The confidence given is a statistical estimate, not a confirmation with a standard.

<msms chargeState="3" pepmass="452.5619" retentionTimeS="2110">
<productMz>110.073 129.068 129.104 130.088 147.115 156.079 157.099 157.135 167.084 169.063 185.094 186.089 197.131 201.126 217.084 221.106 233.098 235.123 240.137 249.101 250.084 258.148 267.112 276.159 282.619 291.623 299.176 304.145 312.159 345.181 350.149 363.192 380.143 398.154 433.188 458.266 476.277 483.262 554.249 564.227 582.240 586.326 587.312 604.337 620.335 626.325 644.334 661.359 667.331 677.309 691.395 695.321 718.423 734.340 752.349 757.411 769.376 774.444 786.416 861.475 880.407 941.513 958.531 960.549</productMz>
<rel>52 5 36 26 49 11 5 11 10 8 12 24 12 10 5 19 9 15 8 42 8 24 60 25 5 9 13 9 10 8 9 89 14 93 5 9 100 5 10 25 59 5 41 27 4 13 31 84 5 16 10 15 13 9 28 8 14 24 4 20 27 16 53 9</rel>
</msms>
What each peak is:
147.115 y1 +K
276.159 y2 +E
363.192 y3 +S
476.277 y4 +L
604.337 y5 +Q
661.359 y6 +G
774.444 y7 +L
861.475 y8 +S
958.531 y9 +P
398.154 b3 +MEH
582.240 b5 +PS
291.623 b5++
695.321 b6 +L
752.349 b7 +G
880.407 b8 +Q
129.104 y1-H2O
130.088 y1-NH3
258.148 y2-H2O
345.181 y3-H2O
458.266 y4-H2O
586.326 y5-H2O
587.312 y5-NH3
644.334 y6-NH3
757.411 y7-NH3
941.513 y9-NH3
380.143 b3-H2O
564.227 b5-H2O
282.619 b5-H2O++
677.309 b6-H2O
734.340 b7-H2O
233.098 a2
554.249 a5
667.331 a6
157.099 int. PS-CO
167.084 int. PS-H2O
185.094 int. PS
186.089 int. GQ
201.126 int. SL
217.084 int. SE
235.123 int. HP
249.101 int. EH-H2O
267.112 int. EH
299.176 int. LGQ
483.262 int. PSLGQ
110.073 H immonium
Interpretation: MEHPSLGQLSEK
Estimated confidence: very strong
PTMs: none
Molecular formula: C57H94N16O20S
Precursor mass error: +6.5 ppm
Share of listed intensity explained: 87%
Backbone bonds with an ion: 9 of 11
Protein: Integrin beta-8 (ITGB8, P26012)
Position in protein: 320-331
Measured neutral mass: 1354.664 Da
Order taken from the database: M1-H3

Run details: The biological material was derived from Homo sapiens. The data were collected using HCD fragmentation.